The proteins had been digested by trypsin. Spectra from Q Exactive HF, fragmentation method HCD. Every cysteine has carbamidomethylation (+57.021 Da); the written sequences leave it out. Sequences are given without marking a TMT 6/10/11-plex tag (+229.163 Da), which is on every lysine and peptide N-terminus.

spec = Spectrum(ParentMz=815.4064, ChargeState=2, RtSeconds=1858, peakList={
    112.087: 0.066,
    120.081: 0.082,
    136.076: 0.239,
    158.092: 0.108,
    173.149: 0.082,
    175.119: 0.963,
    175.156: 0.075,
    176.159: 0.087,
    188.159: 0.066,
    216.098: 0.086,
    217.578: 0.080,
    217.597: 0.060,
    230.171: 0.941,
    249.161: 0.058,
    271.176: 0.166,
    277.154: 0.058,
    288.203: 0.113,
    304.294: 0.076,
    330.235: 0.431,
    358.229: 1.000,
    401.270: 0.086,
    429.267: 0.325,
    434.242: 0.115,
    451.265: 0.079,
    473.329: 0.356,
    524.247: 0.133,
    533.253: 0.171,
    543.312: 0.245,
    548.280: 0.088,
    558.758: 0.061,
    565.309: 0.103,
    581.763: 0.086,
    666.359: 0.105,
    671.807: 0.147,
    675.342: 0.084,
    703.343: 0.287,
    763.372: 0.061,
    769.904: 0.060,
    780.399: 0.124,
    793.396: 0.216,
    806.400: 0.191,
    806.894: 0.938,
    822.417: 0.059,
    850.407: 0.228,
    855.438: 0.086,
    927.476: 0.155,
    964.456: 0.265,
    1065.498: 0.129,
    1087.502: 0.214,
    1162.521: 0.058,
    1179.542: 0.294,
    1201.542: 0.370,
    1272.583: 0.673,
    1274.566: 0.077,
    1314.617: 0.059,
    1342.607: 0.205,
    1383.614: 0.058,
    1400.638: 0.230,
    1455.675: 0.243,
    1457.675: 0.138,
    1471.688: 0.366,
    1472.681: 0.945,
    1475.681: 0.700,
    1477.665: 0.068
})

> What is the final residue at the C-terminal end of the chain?
R = arginine.

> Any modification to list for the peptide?
No reportable modification.

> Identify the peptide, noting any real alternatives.
  QANCFNTNYLR | firm, 99%

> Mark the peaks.
112.087 [R-NH3 immonium] | 120.081 [F immonium] | 136.076 [Y immonium] | 158.092 [y1-NH3] | 175.119 [y1] | 216.098 [int NT] | 230.171 [tag ion] | 249.161 [int YL-CO] | 271.176 [y2-NH3] | 277.154 [int YL] | 288.203 [y2] | 330.235 [a1] | 358.229 [b1] | 401.270 [a2] | 429.267 [b2] | 434.242 [y3-NH3] | 451.265 [y3] | 543.312 [b3] | 548.280 [y4-NH3] | 565.309 [y4] | 666.359 [y5] | 675.342 [a4] | 703.343 [b4] | 763.372 [y6-NH3] | 780.399 [y6] | 806.400 [parent-H2O^2] | 806.894 [parent-NH3^2] | 822.417 [a5] | 850.407 [b5] | 927.476 [y7] | 964.456 [b6] | 1065.498 [b7] | 1087.502 [y8] | 1162.521 [b8-NH3] | 1179.542 [b8] | 1201.542 [y9] | 1272.583 [y10] | 1314.617 [a9] | 1342.607 [b9] | 1455.675 [b10]

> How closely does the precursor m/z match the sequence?
The theoretical m/z is 815.4039, which gives an error of +3.1 ppm.